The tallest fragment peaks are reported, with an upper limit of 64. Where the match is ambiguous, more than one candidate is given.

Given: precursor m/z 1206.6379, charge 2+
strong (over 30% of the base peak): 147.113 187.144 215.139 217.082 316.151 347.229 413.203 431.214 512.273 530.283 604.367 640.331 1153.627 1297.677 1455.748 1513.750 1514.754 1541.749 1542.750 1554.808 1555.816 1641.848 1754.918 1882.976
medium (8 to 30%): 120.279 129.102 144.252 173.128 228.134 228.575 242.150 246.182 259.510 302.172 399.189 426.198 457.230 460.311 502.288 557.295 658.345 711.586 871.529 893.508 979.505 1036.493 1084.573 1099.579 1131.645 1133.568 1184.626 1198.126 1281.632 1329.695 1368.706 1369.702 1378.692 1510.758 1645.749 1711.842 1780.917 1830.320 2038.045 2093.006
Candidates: no confident match
Neutral mass: 2411.261 Da

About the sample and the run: The digest was prepared with trypsin. Run on Q Exactive.